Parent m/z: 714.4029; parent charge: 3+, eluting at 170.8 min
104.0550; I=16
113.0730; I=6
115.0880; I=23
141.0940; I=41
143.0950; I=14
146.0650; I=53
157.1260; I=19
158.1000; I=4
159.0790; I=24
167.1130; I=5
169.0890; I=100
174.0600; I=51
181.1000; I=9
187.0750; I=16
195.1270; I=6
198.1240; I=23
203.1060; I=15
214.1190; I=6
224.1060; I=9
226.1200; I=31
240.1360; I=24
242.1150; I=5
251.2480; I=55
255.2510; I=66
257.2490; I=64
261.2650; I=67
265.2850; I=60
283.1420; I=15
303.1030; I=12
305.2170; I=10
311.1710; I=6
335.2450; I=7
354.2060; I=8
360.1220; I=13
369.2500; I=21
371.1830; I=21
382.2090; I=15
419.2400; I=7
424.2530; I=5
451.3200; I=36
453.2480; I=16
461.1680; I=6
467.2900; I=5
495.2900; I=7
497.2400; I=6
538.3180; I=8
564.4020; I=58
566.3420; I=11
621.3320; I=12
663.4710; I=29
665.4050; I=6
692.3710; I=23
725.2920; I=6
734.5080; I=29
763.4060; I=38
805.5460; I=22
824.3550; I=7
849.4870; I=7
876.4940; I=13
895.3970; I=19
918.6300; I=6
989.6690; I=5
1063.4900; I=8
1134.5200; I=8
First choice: (+42.01)-MEGTPQGVAPAAALAAVLK(+304.21) - 0.99
PTMs: acetylation on the N-terminus and a TMTpro tag on K19
Chemical formula: C89[13C]7H162N22[15N]2O28S
Error: -0.8 ppm
Bond coverage: 11 of 18
From protein: Deoxyhypusine synthase (Dhps, G3HCV7)
Position in protein: 1-19
Taxon: Cricetulus griseus
Peaks accounted for:
104.06 → imm. M
146.07 → a1
174.06 → b1
214.12 → internal AAA
240.14 → internal APA
283.14 → internal PQG
303.10 → b2
305.22 → whole tag
311.17 → internal APAA
360.12 → b3
382.21 → internal PQGV
424.25 → internal PAAAL
451.32 → y1
453.25 → internal PQGVA
461.17 → b4
495.29 → internal PAAALA
564.40 → y2
663.47 → y3
725.29 → b7-H2O
734.51 → y4
805.55 → y5
824.36 → b8-H2O
895.40 → b9-H2O
918.63 → y6
989.67 → y7
1063.49 → b11-H2O
1134.52 → b12-H2O

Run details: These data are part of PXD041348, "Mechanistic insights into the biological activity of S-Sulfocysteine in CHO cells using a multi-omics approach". Sample: Cricetulus griseus. Recorded for this sample: run type: fraction series; strain: CHO-K1 GS; material: cells; extract: tryptic peptides, high pH reversed-phase fraction; fraction: fraction 3. The digesting enzyme was trypsin. Acquisition instrument: timsTOF Pro.